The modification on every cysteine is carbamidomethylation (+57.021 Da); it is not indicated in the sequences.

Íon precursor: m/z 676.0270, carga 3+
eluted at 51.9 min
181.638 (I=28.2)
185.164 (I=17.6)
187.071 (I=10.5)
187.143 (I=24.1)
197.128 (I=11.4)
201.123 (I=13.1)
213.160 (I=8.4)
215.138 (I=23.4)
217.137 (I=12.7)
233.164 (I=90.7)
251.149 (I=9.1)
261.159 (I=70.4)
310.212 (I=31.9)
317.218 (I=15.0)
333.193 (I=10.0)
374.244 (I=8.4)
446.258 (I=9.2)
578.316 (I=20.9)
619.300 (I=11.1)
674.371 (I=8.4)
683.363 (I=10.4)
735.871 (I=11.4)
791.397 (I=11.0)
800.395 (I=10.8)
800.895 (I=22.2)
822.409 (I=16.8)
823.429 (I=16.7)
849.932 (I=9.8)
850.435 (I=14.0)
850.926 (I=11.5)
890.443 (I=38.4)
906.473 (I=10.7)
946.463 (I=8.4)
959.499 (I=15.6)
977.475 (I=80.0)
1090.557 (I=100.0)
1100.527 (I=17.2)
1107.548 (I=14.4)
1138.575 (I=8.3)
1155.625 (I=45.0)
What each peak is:
| m/z | ion |
|---|---|
| 333.193 | y2 |
| 683.363 | y5 |
| 959.499 | y7 |
| 1155.625 | y9 |
| 578.316 | y9^2+ |
| 735.871 | y12^2+ |
| 800.395 | y13^2+ |
| 849.932 | y14^2+ |
| 906.473 | y15^2+ |
| 215.138 | b2 |
| 791.397 | y13-18^2+ |
| 197.128 | b2-18 |
| 310.212 | b3-18 |
| 187.143 | a2 |
| 850.435 | y14^2+ M+1 |
Best candidate: LTLVEGEEPVYLHNVWK (99%)
Mods: none | Elemental formula: C95H144N22O27 | Share of listed intensity explained: 29% | Cleavages seen: 8 of 16 | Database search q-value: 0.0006 | Source protein: DNA polymerase alpha subunit B (POL12, P38121) | Location: 680-696 | Taxon: Saccharomyces cerevisiae
Probably co-isolated: FLLSSEDIEGLK, charge 2, m/z 675.86; its peaks: b2 261.159, y3 317.218, b3 374.244, y4 446.258, y6 674.371, y8 890.443, y9 977.475, y10 1090.557

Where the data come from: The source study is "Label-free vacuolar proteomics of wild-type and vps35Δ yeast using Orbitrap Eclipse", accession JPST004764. The sample was prepared from Saccharomyces cerevisiae. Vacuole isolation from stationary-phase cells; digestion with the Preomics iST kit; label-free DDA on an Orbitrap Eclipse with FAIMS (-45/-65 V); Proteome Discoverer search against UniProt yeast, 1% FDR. The sample: strain: BY4741; material: isolated vacuoles; genotype: vps35 deletion; time: stationary phase. Enzyme used for proteolysis: trypsin. MS2 spectra: HCD, acquired on Orbitrap Eclipse.